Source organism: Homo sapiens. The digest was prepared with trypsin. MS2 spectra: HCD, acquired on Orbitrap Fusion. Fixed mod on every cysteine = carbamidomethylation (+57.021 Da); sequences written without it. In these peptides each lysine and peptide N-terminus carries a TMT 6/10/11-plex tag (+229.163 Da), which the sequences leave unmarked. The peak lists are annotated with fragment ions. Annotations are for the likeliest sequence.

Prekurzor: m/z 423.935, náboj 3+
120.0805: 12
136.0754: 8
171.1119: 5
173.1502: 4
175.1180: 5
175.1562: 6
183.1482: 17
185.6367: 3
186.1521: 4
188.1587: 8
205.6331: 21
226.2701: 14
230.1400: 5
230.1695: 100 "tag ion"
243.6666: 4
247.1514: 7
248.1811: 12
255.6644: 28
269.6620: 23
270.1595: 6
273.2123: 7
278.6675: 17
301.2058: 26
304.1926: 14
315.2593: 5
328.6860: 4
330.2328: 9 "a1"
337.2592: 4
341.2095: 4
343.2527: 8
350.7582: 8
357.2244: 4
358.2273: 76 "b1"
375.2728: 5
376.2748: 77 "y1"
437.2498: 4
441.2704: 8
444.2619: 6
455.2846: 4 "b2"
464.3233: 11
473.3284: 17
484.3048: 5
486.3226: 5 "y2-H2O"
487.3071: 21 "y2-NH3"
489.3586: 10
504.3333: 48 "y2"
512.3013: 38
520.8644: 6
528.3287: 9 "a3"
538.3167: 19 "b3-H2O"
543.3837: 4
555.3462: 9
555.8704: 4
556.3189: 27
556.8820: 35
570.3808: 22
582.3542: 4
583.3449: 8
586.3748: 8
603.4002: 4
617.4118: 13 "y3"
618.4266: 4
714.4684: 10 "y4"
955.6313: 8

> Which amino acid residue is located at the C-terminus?
The residue is lysine (K).

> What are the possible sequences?
QPTPIQK [99%]